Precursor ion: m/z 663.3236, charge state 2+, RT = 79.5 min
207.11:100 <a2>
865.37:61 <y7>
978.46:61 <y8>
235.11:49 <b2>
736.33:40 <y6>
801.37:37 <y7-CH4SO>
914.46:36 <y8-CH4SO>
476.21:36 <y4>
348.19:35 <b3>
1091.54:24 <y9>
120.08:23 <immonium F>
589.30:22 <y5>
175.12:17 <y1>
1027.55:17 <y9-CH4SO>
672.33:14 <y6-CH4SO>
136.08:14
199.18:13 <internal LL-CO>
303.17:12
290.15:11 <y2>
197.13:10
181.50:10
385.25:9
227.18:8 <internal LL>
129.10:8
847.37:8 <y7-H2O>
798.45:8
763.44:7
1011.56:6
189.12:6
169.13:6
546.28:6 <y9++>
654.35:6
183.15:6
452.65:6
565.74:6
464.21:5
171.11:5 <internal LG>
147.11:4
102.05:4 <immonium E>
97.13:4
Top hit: SFLLEM(+15.99)LGEDR
How sure: firm
Alternative assignments: none close
Taxon: Pisum sativum; Stretches of unproven order: S1-F2, G8-E9

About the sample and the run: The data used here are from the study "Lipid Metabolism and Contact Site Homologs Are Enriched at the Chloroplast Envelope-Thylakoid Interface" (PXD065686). Sampled organism(s): Lathyrus oleraceus. Recorded for this sample: material: chloroplast membrane fraction; extract: sucrose gradient membrane fraction, in-gel tryptic digest. Digestion: trypsin. Acquisition was done on Orbitrap Eclipse.